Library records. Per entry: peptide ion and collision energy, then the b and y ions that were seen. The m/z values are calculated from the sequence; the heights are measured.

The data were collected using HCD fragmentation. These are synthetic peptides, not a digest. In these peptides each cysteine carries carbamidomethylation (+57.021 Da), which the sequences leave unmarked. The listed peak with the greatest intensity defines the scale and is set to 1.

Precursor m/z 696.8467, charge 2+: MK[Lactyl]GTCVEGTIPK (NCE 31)
<peaks>
mz=147.113, rel_int=0.20, ann=y1;
mz=244.166, rel_int=1.00, ann=y2;
mz=332.164, rel_int=0.47, ann=b2;
mz=357.250, rel_int=0.06, ann=y3;
mz=389.185, rel_int=0.20, ann=b3;
mz=458.297, rel_int=0.03, ann=y4;
mz=468.202, rel_int=0.01, ann=b8++;
mz=490.233, rel_int=0.04, ann=b4;
mz=502.758, rel_int=0.01, ann=y9++;
mz=515.319, rel_int=0.10, ann=y5;
mz=531.268, rel_int=0.02, ann=y10++;
mz=623.794, rel_int=0.01, ann=b11++;
mz=644.361, rel_int=0.15, ann=y6;
mz=743.430, rel_int=0.07, ann=y7;
mz=1036.444, rel_int=0.01, ann=b9;
mz=1061.530, rel_int=0.10, ann=y10
</peaks>

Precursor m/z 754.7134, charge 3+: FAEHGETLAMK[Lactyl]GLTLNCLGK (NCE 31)
<peaks>
mz=147.113, rel_int=0.79, ann=y1;
mz=204.134, rel_int=0.71, ann=y2;
mz=219.113, rel_int=0.06, ann=b2;
mz=317.218, rel_int=0.11, ann=y3;
mz=348.155, rel_int=0.08, ann=b3;
mz=352.692, rel_int=0.05, ann=y6++;
mz=443.209, rel_int=0.15, ann=b8++;
mz=477.249, rel_int=0.14, ann=y4;
mz=478.727, rel_int=0.06, ann=b9++;
mz=485.214, rel_int=0.34, ann=b4;
mz=542.236, rel_int=0.15, ann=b5;
mz=591.292, rel_int=0.02, ann=y5;
mz=644.306, rel_int=0.03, ann=b11++;
mz=653.846, rel_int=0.04, ann=y11++;
mz=671.278, rel_int=0.20, ann=b6;
mz=704.376, rel_int=0.77, ann=y6;
mz=729.358, rel_int=0.08, ann=b13++;
mz=772.326, rel_int=0.11, ann=b7;
mz=779.882, rel_int=0.11, ann=b14++;
mz=885.410, rel_int=0.25, ann=b8;
mz=889.463, rel_int=0.14, ann=y16++;
mz=893.446, rel_int=0.01, ann=b16++;
mz=956.447, rel_int=1.00, ann=b9;
mz=957.992, rel_int=0.07, ann=y17++;
mz=973.461, rel_int=0.10, ann=b17++;
mz=975.529, rel_int=0.37, ann=y9;
mz=1087.488, rel_int=0.50, ann=b10;
mz=1287.604, rel_int=0.02, ann=b11;
mz=1344.625, rel_int=0.04, ann=b12
</peaks>

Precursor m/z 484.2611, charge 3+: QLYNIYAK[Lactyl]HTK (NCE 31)
<peaks>
mz=147.113, rel_int=0.58, ann=y1;
mz=193.113, rel_int=0.07, ann=y3++;
mz=242.150, rel_int=0.13, ann=b2;
mz=248.160, rel_int=0.32, ann=y2;
mz=293.171, rel_int=0.04, ann=y4++;
mz=328.690, rel_int=0.06, ann=y5++;
mz=385.219, rel_int=0.62, ann=y3;
mz=405.213, rel_int=0.04, ann=b3;
mz=410.222, rel_int=0.31, ann=y6++;
mz=466.764, rel_int=0.26, ann=y7++;
mz=519.256, rel_int=0.20, ann=b4;
mz=523.785, rel_int=0.22, ann=y8++;
mz=585.336, rel_int=0.16, ann=y4;
mz=602.311, rel_int=0.02, ann=b9++;
mz=605.317, rel_int=0.14, ann=y9++;
mz=656.373, rel_int=0.82, ann=y5;
mz=661.859, rel_int=0.01, ann=y10++;
mz=819.436, rel_int=1.00, ann=y6;
mz=932.520, rel_int=0.10, ann=y7;
mz=1046.563, rel_int=0.06, ann=y8
</peaks>

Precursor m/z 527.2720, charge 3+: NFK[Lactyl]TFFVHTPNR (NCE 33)
<peaks>
mz=175.119, rel_int=0.42, ann=y1;
mz=262.119, rel_int=0.15, ann=b2;
mz=289.162, rel_int=0.06, ann=y2;
mz=312.664, rel_int=0.37, ann=y5++;
mz=362.198, rel_int=0.07, ann=y6++;
mz=386.215, rel_int=0.69, ann=y3;
mz=435.733, rel_int=0.21, ann=y7++;
mz=462.235, rel_int=0.16, ann=b3;
mz=487.262, rel_int=0.76, ann=y4;
mz=509.267, rel_int=0.06, ann=y8++;
mz=547.277, rel_int=0.07, ann=b8++;
mz=559.791, rel_int=0.20, ann=y9++;
mz=624.321, rel_int=1.00, ann=y5;
mz=659.849, rel_int=0.22, ann=y10++;
mz=723.390, rel_int=0.44, ann=y6;
mz=870.458, rel_int=0.58, ann=y7;
mz=1017.526, rel_int=0.32, ann=y8;
mz=1118.574, rel_int=0.20, ann=y9
</peaks>

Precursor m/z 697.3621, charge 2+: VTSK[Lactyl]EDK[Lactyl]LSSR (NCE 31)
<peaks>
mz=175.119, rel_int=1.00, ann=y1;
mz=201.123, rel_int=0.50, ann=b2;
mz=262.151, rel_int=0.18, ann=y2;
mz=288.155, rel_int=0.92, ann=b3;
mz=309.161, rel_int=0.02, ann=b5++;
mz=349.183, rel_int=0.27, ann=y3;
mz=462.267, rel_int=0.26, ann=y4;
mz=553.788, rel_int=0.08, ann=y8++;
mz=597.304, rel_int=0.15, ann=y9++;
mz=617.314, rel_int=0.02, ann=b5;
mz=662.383, rel_int=0.28, ann=y5;
mz=732.341, rel_int=0.02, ann=b6;
mz=777.410, rel_int=0.30, ann=y6;
mz=906.453, rel_int=0.44, ann=y7;
mz=1106.569, rel_int=0.13, ann=y8;
mz=1193.601, rel_int=0.38, ann=y9;
mz=1294.649, rel_int=0.09, ann=y10
</peaks>

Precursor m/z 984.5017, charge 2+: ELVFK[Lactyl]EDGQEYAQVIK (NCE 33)
<peaks>
mz=147.113, rel_int=0.28, ann=y1;
mz=243.134, rel_int=1.00, ann=b2;
mz=260.197, rel_int=0.25, ann=y2;
mz=342.202, rel_int=0.45, ann=b3;
mz=359.265, rel_int=0.14, ann=y3;
mz=487.324, rel_int=0.22, ann=y4;
mz=558.361, rel_int=0.32, ann=y5;
mz=689.387, rel_int=0.09, ann=b5;
mz=721.424, rel_int=0.26, ann=y6;
mz=850.467, rel_int=0.21, ann=y7;
mz=1035.547, rel_int=0.32, ann=y9;
mz=1150.574, rel_int=0.56, ann=y10;
mz=1279.616, rel_int=0.74, ann=y11;
mz=1479.733, rel_int=0.29, ann=y12;
mz=1626.801, rel_int=0.13, ann=y13
</peaks>

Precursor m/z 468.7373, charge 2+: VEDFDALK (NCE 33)
<peaks>
mz=147.113, rel_int=0.57, ann=y1;
mz=229.118, rel_int=0.48, ann=b2;
mz=260.197, rel_int=0.46, ann=y2;
mz=331.234, rel_int=0.50, ann=y3;
mz=344.145, rel_int=0.08, ann=b3;
mz=446.261, rel_int=0.23, ann=y4;
mz=593.329, rel_int=0.49, ann=y5;
mz=708.356, rel_int=1.00, ann=y6;
mz=837.399, rel_int=0.88, ann=y7
</peaks>

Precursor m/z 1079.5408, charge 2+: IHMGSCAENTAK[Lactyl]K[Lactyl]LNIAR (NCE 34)
<peaks>
mz=175.119, rel_int=0.19, ann=y1;
mz=246.156, rel_int=0.07, ann=y2;
mz=251.150, rel_int=1.00, ann=b2;
mz=359.240, rel_int=0.06, ann=y3;
mz=382.191, rel_int=0.48, ann=b3;
mz=439.212, rel_int=0.04, ann=b4;
mz=473.283, rel_int=0.16, ann=y4;
mz=526.244, rel_int=0.07, ann=b5;
mz=586.367, rel_int=0.15, ann=y5;
mz=786.483, rel_int=0.16, ann=y6;
mz=986.599, rel_int=0.12, ann=y7;
mz=1057.636, rel_int=0.16, ann=y8;
mz=1158.684, rel_int=0.17, ann=y9;
mz=1272.727, rel_int=0.23, ann=y10;
mz=1401.770, rel_int=0.18, ann=y11;
mz=1472.807, rel_int=0.17, ann=y12;
mz=1776.891, rel_int=0.08, ann=y15
</peaks>